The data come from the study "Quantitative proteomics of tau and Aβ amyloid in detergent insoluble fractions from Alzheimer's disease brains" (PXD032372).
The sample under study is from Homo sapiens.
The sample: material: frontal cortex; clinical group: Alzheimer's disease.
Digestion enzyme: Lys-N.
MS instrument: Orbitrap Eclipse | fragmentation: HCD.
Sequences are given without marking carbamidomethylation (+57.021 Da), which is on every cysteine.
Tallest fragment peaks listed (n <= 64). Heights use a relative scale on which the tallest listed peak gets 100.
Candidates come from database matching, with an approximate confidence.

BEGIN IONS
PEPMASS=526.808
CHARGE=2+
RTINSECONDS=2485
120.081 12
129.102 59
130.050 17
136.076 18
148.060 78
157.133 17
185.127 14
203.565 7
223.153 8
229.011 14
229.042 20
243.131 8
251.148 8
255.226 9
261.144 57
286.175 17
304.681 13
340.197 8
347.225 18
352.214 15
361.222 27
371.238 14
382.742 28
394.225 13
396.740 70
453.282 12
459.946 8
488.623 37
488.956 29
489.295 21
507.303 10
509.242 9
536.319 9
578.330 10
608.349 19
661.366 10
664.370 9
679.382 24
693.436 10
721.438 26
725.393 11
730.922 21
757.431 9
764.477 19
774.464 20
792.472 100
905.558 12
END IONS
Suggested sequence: KQHITLALE
Match probability: 99%
Theoretical neutral mass: 1051.6026 Da
Intensity explained: 60%
Backbone bonds with an ion: 6 of 8
Organism: Homo sapiens
Order not shown by the fragments: K1-H3
Peak annotations:
130.05  y(1)-H2O
148.06  y(1)
157.13  int. LA-CO
185.13  int. LA
223.15  int. HI-CO
243.13  y(2)-H2O
251.15  int. HI
261.14  y(2)
286.18  int. TLA
304.68  b(5)²⁺
352.21  b(6)-H2O²⁺
361.22  b(6)²⁺
394.23  b(3)
396.74  b(7)²⁺
453.28  b(8)²⁺
489.30  b(4)-H2O
507.30  b(4)
608.35  b(5)
721.44  b(6)
764.48  a(7)
774.46  b(7)-H2O
792.47  b(7)
905.56  b(8)